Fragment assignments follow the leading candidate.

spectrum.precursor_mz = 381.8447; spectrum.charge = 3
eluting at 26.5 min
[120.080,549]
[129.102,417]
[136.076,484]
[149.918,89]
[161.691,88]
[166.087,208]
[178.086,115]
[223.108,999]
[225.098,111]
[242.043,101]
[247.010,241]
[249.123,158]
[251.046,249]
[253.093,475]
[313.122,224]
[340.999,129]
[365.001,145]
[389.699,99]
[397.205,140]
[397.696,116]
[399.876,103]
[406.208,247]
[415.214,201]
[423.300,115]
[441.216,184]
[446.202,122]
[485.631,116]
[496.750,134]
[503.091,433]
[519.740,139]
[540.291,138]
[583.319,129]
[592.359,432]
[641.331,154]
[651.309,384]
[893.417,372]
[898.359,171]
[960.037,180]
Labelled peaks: 120.08 = imm. F; 136.08 = imm. Y; 166.09 = y1; 223.11 = a2; 249.12 = y2-CH4SO; 313.12 = y2; 389.70 = y6 2+; 441.22 = y3; 519.74 = y8-H2O 2+; 540.29 = y4; 641.33 = y5; 893.42 = y7
Putative peptide: SYDHTVKM(+15.99)F
Estimated confidence: firm
Modified residues: oxidation on M8; Chemical formula: C51H74N12O16S; Precursor mass error: +4.9 ppm; Intensity explained: 42%; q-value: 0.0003; Species: Homo sapiens; Neutral mass: 1142.512 Da; Order taken from the database: S1-Y2

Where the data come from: Material from Homo sapiens was analysed. Sample details: strain: C1R.B*35:01; material: B-lymphoblastoid cells; genotype: transfected with HLA-B*35:01; treatment: uninfected; extract: HLA class I peptides immunopurified with W6/32 antibody; fraction: pool 8. The samples were not digested with a protease. Run on Q Exactive.